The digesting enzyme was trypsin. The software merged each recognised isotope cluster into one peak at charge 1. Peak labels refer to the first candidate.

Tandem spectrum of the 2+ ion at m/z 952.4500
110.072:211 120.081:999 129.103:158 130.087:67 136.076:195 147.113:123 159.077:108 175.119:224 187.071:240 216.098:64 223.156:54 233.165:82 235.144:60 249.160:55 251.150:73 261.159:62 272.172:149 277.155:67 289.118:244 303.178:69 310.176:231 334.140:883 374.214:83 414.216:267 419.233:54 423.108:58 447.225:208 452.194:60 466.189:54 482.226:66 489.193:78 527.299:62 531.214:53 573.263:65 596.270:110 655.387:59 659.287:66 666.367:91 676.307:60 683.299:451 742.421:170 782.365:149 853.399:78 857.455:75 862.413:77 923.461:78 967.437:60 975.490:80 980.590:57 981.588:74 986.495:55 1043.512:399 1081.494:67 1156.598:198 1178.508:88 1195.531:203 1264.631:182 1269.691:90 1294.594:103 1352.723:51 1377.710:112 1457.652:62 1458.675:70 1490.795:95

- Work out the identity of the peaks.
  y1 +K 147.113
y2 +Y 310.176
y4 +GD 482.226
y5 +N 596.270
y6 +S 683.299
y7 +V 782.365
y8 +A 853.399
y9 +N 967.437
y10 +N 1081.494
y11 +N 1195.531
y12 +V 1294.594
y13 +Y 1457.652
b2 +DA 187.071
b3 +F 334.140
b4 +I 447.225
y1-H2O 129.103
y1-NH3 130.087
y11-NH3 1178.508
a2 159.077
internal FI-CO 233.165
internal IY-CO 249.160
internal FI 261.159
internal IY 277.155
F immonium 120.081
Y immonium 136.076

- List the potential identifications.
  1. DAFIYVNNNAVSNGDYK | probable, 90%

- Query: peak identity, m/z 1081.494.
  The annotation at m/z 1081.494 is y10, which stands for the last 10 residues (NNAVSNGDYK), charge 1+.

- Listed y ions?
  y1, y2, y4, y5, y6, y7, y8, y9, y10, y11, y12 and y13.